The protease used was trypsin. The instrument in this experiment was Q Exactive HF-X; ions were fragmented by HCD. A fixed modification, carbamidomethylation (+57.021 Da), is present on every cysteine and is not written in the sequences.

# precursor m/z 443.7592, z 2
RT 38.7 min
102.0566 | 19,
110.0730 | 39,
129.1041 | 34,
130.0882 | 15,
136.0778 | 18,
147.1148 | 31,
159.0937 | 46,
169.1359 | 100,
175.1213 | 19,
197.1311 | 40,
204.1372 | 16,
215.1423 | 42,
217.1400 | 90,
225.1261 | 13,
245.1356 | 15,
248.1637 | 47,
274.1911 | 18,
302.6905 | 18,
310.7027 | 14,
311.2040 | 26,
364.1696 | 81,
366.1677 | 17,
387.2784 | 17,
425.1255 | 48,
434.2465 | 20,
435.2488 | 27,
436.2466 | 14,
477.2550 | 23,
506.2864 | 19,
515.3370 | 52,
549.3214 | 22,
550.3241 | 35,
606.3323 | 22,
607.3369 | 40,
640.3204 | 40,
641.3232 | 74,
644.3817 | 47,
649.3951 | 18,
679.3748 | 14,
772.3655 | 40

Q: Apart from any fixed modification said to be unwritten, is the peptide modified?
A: None to report.

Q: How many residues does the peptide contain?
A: It contains 8 residues.

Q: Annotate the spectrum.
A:
102.0566: a1
175.1213: y1
215.1423: a2
225.1261: b2-H2O
274.1911: y2
387.2784: y3
435.2488: precursor-NH3(2+)
515.3370: y5
644.3817: y6

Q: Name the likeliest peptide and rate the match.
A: ELEGALVR (confident)

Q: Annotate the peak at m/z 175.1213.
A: Ion: y1. m/z: 175.1213. Corresponds to the last residue (R), charge 1+.

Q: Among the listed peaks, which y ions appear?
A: y1, y2, y3, y5 and y6.